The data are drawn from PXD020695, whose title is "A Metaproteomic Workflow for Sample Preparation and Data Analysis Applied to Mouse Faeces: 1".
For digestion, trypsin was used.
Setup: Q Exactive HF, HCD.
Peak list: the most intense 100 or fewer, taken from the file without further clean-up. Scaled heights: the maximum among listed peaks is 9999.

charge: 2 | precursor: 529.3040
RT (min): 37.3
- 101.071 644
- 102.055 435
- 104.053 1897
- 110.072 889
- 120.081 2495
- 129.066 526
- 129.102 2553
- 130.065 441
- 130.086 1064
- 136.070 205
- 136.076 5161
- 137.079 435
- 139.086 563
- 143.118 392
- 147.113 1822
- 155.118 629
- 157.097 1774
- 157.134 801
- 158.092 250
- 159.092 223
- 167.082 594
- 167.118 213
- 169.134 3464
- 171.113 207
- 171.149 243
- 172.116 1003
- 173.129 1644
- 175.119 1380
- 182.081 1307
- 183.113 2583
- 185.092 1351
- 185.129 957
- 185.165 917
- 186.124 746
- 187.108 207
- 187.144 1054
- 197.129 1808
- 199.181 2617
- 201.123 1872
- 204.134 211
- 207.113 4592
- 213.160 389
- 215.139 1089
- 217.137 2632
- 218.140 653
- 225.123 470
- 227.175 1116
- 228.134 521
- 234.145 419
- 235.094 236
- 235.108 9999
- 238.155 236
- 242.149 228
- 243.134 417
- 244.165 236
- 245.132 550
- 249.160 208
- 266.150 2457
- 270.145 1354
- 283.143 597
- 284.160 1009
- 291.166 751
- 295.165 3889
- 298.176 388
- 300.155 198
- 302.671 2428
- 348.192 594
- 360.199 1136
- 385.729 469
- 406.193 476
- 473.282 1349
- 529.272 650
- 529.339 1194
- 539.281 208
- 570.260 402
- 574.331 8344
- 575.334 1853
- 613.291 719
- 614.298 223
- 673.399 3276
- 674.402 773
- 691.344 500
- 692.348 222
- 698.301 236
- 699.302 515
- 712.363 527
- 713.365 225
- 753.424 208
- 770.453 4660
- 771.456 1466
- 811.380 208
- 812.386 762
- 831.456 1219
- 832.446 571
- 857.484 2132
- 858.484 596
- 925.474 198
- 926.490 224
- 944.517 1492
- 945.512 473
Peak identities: 158.09 (y1-NH3), 173.13 (a2), 175.12 (y1), 183.11 (b2-H2O), 201.12 (b2), 266.15 (int SPV-H2O), 270.15 (b3-H2O), 284.16 (int SPV), 298.18 (int PVT), 360.20 (y3), 385.73 (y7++), 473.28 (y4), 574.33 (y5), 575.33 (y5 13C), 673.40 (y6), 674.40 (y6 13C), 753.42 (y7-NH3), 770.45 (y7), 771.46 (y7 13C), 857.48 (y8), 858.48 (y8 13C), 944.52 (y9), 945.51 (y9 13C)
Peptide matches: {"LSSPVTLNAR": "confident, 99%"}
PTMs: none
Theoretical neutral mass: 1056.5928 Da
Mass error: +0.7 ppm